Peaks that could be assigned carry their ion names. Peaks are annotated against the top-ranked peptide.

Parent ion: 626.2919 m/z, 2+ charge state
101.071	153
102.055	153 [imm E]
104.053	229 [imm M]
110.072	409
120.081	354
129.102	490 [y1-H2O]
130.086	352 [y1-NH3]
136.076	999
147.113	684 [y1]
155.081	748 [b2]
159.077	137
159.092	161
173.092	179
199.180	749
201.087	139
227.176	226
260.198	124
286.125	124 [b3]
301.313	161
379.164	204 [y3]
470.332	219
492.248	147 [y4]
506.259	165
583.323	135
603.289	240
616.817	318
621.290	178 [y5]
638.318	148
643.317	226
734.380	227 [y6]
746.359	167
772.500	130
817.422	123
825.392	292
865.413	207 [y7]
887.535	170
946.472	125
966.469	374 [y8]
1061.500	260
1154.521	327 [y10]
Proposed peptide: PGMTMIEICEK, 0.99
Elemental formula: C52H90N12O17S3
Mass error: -1.3 ppm
Source protein: Methionine aminopeptidase 2 (Metap2, O08663)
Protein positions: 189-199
Measured neutral mass: 1250.569 Da
Stretches of unproven order: C9-E10

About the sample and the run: The sample material stems from Mus musculus. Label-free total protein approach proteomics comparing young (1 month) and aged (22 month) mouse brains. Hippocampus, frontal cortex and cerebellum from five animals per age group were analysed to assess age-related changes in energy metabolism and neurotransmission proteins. Experimental condition: strain: C57BL/10J; extract: SDS lysate, MED FASP LysC and trypsin digest. Enzyme used for proteolysis: trypsin. Which instrument and fragmentation? Q Exactive HF and HCD.